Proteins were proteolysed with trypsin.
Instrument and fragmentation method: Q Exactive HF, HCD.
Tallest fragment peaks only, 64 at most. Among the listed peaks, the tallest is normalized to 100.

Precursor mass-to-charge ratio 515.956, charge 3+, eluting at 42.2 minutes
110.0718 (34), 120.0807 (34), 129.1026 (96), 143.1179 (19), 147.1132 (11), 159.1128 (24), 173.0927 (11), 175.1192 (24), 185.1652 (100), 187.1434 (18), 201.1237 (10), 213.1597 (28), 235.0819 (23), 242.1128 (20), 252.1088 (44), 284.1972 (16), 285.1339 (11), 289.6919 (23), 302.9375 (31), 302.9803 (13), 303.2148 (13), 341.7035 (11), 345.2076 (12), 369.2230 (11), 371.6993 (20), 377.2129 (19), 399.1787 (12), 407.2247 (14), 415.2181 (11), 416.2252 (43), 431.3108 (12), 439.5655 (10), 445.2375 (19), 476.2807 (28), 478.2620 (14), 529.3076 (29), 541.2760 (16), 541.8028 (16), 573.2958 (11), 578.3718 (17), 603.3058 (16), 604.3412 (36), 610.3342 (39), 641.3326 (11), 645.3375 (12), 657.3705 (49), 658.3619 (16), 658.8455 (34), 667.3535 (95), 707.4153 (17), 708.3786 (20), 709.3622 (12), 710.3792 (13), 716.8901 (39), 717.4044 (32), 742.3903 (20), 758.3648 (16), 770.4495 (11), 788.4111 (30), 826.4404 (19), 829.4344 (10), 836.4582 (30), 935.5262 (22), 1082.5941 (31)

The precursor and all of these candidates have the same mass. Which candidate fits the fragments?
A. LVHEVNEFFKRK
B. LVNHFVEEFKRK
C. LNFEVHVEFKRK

The answer is B, LVNHFVEEFKRK.

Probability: 0.99
Interpreted peaks:
a(2) 185.1652
y(1)-H2O 129.1026
y(10) 2+ 667.3535
internal NH 252.1088
y(9) 2+ 610.3342
y(11) 2+ 716.8901
y(10)-NH3 2+ 658.8455
immonium H 110.0718
immonium F 120.0807
y(8) 1082.5941
y(6) 836.4582
b(2) 213.1597
y(4) 2+ 289.6919
y(7) 935.5262
y(11)-NH3 2+ 708.3786
y(10) 3+ 445.2375
y(4) 578.3718
y(5) 707.4153
y(10)-H2O 2+ 658.3619
y(8) 2+ 541.8028
y(11) 3+ 478.2620
y(9) 3+ 407.2247
y(2) 303.2148
internal NHF 399.1787
y(3) 431.3108
y(5)-H2O 2+ 345.2076
y(1) 147.1132
internal HF 285.1339